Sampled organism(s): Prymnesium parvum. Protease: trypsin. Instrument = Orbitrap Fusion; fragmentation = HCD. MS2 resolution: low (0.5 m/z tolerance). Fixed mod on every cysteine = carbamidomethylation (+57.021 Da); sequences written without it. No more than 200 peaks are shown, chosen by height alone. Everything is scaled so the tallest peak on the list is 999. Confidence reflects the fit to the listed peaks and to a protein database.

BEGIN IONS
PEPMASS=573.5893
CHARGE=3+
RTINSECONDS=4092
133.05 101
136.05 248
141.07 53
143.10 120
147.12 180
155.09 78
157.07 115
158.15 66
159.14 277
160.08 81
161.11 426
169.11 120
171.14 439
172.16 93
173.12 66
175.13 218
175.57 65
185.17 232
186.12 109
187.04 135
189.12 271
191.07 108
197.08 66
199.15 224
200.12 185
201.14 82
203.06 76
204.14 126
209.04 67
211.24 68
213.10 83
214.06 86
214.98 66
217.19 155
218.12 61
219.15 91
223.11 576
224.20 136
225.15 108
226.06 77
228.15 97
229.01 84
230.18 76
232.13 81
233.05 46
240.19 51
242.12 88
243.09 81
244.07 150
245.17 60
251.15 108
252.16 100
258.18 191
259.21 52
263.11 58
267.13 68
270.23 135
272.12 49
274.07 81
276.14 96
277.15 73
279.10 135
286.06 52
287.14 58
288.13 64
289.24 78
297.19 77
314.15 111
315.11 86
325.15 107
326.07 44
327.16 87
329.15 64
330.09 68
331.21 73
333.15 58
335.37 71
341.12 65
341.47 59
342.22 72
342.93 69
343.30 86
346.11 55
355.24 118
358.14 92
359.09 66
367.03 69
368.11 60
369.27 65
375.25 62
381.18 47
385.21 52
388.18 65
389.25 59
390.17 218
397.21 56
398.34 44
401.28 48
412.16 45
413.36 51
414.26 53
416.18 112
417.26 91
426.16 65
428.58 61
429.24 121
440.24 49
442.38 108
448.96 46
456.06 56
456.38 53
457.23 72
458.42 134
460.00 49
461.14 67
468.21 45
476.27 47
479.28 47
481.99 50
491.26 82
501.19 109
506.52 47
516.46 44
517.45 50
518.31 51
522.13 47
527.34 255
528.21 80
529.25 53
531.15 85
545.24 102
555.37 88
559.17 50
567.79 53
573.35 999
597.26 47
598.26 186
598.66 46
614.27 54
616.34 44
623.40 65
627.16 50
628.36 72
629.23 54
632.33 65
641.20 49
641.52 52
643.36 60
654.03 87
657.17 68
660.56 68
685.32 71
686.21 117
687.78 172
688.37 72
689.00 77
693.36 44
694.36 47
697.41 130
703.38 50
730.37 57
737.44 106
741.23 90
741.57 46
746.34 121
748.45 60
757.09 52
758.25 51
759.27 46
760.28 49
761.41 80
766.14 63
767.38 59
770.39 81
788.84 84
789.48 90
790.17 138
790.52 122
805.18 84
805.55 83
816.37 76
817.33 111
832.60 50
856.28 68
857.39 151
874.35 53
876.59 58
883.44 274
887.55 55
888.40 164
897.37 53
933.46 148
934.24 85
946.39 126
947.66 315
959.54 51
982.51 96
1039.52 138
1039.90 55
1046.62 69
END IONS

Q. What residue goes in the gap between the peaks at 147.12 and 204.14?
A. Here the gap is 57.02, a match for glycine (G) with its residue mass of 57.02.

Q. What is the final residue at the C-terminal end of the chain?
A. Lysine, i.e. K.

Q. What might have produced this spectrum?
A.
1) GMEGSSMGVWVAHGEGK: 99%

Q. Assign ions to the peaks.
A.
  147.12 y1
  204.14 y2
  333.15 y3
  390.17 y4
  527.34 y5
  598.26 y6
  697.41 y7
  883.44 y8
  442.38 y8²⁺
  982.51 y9
  1039.52 y10
  448.96 y13³⁺
  468.21 y14³⁺
  189.12 b2
  161.11 a2
  159.14 imm. W
  528.21 y5 M+1

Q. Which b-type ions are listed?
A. b2.

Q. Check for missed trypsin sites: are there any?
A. No missed cleavages.